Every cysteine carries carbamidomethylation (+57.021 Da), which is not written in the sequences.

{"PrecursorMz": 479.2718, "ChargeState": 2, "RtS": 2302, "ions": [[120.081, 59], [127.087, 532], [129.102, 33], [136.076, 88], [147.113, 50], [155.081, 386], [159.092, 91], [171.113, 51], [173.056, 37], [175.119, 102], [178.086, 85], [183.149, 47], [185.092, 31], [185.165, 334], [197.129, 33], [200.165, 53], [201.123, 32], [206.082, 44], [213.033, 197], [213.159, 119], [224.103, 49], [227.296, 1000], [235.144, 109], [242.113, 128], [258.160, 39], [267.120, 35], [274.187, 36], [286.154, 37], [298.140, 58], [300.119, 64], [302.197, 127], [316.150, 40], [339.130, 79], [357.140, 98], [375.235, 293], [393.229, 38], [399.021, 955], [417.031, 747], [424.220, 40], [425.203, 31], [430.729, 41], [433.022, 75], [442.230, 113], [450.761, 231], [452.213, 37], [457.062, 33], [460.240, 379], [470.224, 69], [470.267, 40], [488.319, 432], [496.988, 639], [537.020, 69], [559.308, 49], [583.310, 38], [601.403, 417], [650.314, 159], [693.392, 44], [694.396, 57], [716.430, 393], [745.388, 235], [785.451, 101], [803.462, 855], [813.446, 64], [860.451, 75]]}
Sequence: GPSDLLTVR - near certain
Mods: none
Molecular formula: C41H72N12O14
Mass error: -0.1 ppm
Explained intensity: 42%
Backbone bonds with an ion: 8 of 8
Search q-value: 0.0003
Protein: Extracellular sulfatase Sulf-1 (SULF1, Q8IWU6)
Organism: Homo sapiens
Measured neutral mass: 956.529 Da
Peak identities: a2 127.087 | b2 155.081 | y1 175.119 | b3-H2O 224.103 | b3 242.113 | y2 274.187 | int SDL-H2O 298.140 | int PSD 300.119 | int SDL 316.150 | b4-H2O 339.130 | b4 357.140 | y3 375.235 | y7-H2O++ 393.229 | a5 442.230 | y8++ 450.761 | b5-H2O 452.213 | b5 470.224 | prec-H2O++ 470.267 | y4 488.319 | b6 583.310 | y5 601.403 | y6 716.430 | y7-H2O 785.451 | y7 803.462

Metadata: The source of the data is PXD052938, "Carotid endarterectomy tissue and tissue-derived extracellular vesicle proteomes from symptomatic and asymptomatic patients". Biological source: Homo sapiens. Digest: trypsin. Instrument: Orbitrap Exploris 480, HCD.